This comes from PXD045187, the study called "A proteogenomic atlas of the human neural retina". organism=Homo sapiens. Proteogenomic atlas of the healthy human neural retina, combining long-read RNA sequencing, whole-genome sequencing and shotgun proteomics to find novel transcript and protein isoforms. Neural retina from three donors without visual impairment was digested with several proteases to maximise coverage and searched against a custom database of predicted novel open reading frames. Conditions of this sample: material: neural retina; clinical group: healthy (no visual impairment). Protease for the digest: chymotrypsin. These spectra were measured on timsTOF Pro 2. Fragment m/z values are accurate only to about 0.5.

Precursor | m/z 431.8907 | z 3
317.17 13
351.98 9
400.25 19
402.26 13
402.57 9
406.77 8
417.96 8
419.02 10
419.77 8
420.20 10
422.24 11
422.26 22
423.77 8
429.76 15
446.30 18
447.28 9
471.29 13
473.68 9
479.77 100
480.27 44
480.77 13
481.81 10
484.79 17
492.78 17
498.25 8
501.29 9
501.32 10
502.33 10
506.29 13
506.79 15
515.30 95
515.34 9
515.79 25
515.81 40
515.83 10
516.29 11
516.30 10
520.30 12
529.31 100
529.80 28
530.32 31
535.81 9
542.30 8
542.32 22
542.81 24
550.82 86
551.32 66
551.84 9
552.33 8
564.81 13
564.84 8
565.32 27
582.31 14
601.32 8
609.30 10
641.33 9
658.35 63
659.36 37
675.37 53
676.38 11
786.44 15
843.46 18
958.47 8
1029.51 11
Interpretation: RC(+57.02)LVEKGDVAF
Reliability: almost certain
Runners-up: none
Elemental formula: C56H92N16O17S | Calculated monoisotopic mass: 1292.6547 Da | Precursor error: -3.4 ppm | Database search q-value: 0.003 | Neutral mass: 1292.650 Da
Identified fragments:
317.17 13 b2
351.98 9 ?
400.25 19 ?
402.26 13 a3
402.57 9 ?
406.77 8 ?
417.96 8 ?
419.02 10 ?
419.77 8 ?
420.20 10 ?
422.24 11 ?
422.26 22 b7(2+)
423.77 8 ?
429.76 15 ?
446.30 18 ?
447.28 9 ?
471.29 13 ?
473.68 9 ?
479.77 100 b8(2+)
480.27 44 ?
480.77 13 ?
481.81 10 ?
484.79 17 ?
492.78 17 ?
498.25 8 ?
501.29 9 ?
501.32 10 a4
502.33 10 ?
506.29 13 ?
506.79 15 ?
515.30 95 ?
515.34 9 ?
515.79 25 ?
515.81 40 ?
515.83 10 ?
516.29 11 ?
516.30 10 ?
520.30 12 ?
529.31 100 b4 or b9(2+)
529.80 28 ?
530.32 31 ?
535.81 9 ?
542.30 8 ?
542.32 22 ?
542.81 24 ?
550.82 86 ?
551.32 66 ?
551.84 9 ?
552.33 8 ?
564.81 13 b10(2+)
564.84 8 ?
565.32 27 ?
582.31 14 ?
601.32 8 ?
609.30 10 ?
641.33 9 ?
658.35 63 b5
659.36 37 ?
675.37 53 ?
676.38 11 ?
786.44 15 b6
843.46 18 b7
958.47 8 b8
1029.51 11 ?